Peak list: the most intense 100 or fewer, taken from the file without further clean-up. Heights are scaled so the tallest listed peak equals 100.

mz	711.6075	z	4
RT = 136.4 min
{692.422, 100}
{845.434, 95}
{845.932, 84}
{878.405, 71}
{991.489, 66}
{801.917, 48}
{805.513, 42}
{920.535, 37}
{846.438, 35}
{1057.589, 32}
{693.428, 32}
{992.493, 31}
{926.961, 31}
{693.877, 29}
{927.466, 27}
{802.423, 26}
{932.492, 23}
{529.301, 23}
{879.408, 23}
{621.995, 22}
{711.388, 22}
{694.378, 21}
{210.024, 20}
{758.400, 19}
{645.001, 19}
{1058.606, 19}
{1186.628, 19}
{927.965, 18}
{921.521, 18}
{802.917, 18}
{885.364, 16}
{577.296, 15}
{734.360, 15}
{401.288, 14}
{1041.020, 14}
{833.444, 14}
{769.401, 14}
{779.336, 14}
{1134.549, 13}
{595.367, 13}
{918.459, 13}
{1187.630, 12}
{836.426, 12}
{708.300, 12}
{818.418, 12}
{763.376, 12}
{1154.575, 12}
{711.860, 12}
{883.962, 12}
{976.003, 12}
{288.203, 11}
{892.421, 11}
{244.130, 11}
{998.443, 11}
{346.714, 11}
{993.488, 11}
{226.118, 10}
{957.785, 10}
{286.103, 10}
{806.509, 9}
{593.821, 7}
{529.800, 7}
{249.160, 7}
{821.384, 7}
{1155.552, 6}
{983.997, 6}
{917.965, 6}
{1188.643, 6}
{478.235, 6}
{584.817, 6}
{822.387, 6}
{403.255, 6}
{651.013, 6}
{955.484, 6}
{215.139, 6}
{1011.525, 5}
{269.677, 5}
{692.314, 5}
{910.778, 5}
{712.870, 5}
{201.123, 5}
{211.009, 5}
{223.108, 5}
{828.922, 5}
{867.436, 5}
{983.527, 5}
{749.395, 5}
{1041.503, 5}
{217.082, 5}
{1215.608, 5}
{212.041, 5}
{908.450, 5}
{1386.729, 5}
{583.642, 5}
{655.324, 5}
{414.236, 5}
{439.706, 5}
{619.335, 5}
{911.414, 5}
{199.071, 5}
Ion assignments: 288.203 is y2 +LR, 401.288 is y3 +L, 269.677 is y4²⁺ +H, 595.367 is y5 +G, 692.422 is y6 +P, 346.714 is y6²⁺, 805.513 is y7 +L, 403.255 is y7²⁺, 920.535 is y8 +D, 1057.589 is y9 +H, 529.301 is y9²⁺, 1186.628 is y10 +E, 593.821 is y10²⁺, 693.877 is y12²⁺ +SL, 758.400 is y13²⁺ +E, 801.917 is y14²⁺ +S, 845.434 is y15²⁺ +S, 926.961 is y16²⁺ +Y, 1041.020 is y18²⁺ +DL, 1215.608 is y20²⁺ +YW, 414.236 is b4, 577.296 is b5 +Y, 763.376 is b6 +W, 878.405 is b7 +D, 439.706 is b7²⁺, 991.489 is b8 +L, 584.817 is y10-H2O²⁺, 749.395 is y13-H2O²⁺, 836.426 is y15-H2O²⁺, 917.965 is y16-H2O²⁺, 918.459 is y16-NH3²⁺, 199.071 is SE-H2O internal, 201.123 is SL internal, 217.082 is SE internal, 244.130 is DK internal, 529.800 is y9²⁺ M+1, 693.428 is y6 M+1, 694.378 is y12²⁺ M+1, 802.423 is y14²⁺ M+1, 806.509 is y7 M+1, 845.932 is y15²⁺ M+1, 846.438 is y15²⁺ M+2, 879.408 is b7 M+1, 927.466 is y16²⁺ M+1, 927.965 is y16²⁺ M+2, 992.493 is b8 M+1, 993.488 is b8 M+2, 1187.630 is y10 M+1, 1188.643 is y10 M+2
Sequences that fit:
- VADKYWDLYSSESLEHDLPGHLLR (almost certain)
Chemical formula: C129H191N33O40
Monoisotopic mass: 2842.3926 Da
Precursor error: +2.9 ppm
Precursor neutral mass: 2842.401 Da
Order not fixed by the main ion series: V1-K4, S13-L14, L23-R24

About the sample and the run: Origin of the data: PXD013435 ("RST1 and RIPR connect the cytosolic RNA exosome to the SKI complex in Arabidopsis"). Sample: Arabidopsis thaliana. Flower buds lysed in Tris/NaCl/Triton buffer; anti-GFP (or anti-HA control) magnetic microbead IP on MACS columns; on-bead elution, trypsin digestion; nanoLC-MS/MS on EASY-nLC 1000 with Q Exactive Plus. Experimental condition: strain: Col-0; material: flower buds. The peptides result from digestion with trypsin.